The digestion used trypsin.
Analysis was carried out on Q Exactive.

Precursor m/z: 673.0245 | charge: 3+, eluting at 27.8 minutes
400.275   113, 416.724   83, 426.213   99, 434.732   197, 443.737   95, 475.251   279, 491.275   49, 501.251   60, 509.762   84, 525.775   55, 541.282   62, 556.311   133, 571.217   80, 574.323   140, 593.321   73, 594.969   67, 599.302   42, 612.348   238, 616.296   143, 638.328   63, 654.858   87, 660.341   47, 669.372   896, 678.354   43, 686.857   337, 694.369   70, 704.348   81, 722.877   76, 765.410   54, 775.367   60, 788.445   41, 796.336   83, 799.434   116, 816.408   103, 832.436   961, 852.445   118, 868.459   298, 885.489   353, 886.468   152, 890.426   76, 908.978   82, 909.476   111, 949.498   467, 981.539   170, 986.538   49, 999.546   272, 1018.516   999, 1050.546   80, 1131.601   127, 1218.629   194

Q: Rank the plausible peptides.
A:
#1 TVK[+57.0215]STPQSIWYGPDRPK (good, 90%)

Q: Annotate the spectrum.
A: y7^2+ = 416.724 | int(GPDR) = 426.213 | b8-H2O^2+ = 434.732 | b8^2+ = 443.737 | b9-H2O^2+ = 491.275 | y8-NH3^2+ = 501.251 | y8^2+ = 509.762 | b5-H2O = 556.311 | b5 = 574.323 | b10^2+ = 593.321 | y5 = 612.348 | y6 = 669.372 | b7 = 799.434 | y14^2+ = 816.408 | y7 = 832.436 | b8-H2O = 868.459 | b8 = 886.468 | y15^2+ = 908.978 | y15^2+ isotope = 909.476 | y16-H2O^2+ = 949.498 | b9-H2O = 981.539 | b9 = 999.546 | y8 = 1018.516 | y9 = 1131.601 | y10 = 1218.629

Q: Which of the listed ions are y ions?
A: y5, y6, y7, y8, y9, y10, y14 and y15.

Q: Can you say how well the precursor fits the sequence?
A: Computed m/z 673.0216, giving +4.4 ppm error.